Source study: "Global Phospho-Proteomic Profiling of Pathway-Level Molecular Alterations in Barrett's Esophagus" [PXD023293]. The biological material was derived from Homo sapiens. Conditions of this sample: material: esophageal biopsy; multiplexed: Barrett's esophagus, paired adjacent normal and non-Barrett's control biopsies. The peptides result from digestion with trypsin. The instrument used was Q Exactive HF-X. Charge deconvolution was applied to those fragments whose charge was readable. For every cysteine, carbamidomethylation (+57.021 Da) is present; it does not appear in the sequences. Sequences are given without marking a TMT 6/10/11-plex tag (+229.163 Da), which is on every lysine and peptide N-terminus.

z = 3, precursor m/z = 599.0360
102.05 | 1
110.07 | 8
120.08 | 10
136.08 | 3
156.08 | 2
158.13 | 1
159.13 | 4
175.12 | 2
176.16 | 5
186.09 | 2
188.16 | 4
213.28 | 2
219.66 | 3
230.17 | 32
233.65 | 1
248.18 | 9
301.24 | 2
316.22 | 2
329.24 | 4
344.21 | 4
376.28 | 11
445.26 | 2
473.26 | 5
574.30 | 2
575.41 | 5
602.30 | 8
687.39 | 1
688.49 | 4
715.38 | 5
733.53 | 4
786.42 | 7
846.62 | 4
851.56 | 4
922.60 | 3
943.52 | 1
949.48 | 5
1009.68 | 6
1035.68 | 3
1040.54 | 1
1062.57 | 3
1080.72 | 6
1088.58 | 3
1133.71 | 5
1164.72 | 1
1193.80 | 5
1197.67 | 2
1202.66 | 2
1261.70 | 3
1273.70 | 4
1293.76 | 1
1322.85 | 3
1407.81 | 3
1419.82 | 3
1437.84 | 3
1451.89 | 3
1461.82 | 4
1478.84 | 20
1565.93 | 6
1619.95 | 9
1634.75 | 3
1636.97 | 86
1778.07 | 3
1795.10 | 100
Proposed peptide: NEELAYLKK (prob. 99%)
Monoisotopic mass: 1794.0860 Da | Precursor mass error: +0.1 ppm | Share of listed intensity explained: 49% | Cleavages seen: 8 of 8 | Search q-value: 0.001 | Protein: Keratin, type I cytoskeletal 15 (KRT15, P19012) | Residues: 234-242 | Precursor neutral mass: 1794.086 Da | Peptide ends: one end was not made by the enzyme | Order not fixed by the main ion series: none
Identified fragments: 376.28 (y(1)), 733.53 (y(2)), 846.62 (y(3)), 1009.68 (y(4)), 1080.72 (y(5)), 1193.80 (y(6)), 1322.85 (y(7)), 1451.89 (y(8)), 344.21 (b(1)), 473.26 (b(2)), 602.30 (b(3)), 715.38 (b(4)), 786.42 (b(5)), 949.48 (b(6)), 1062.57 (b(7)), 1419.82 (b(8)), 316.22 (a(1)), 445.26 (a(2)), 574.30 (a(3)), 687.39 (a(4)), 1795.10 (parent), 102.05 (E immonium), 136.08 (Y immonium), 230.17 (intact tag)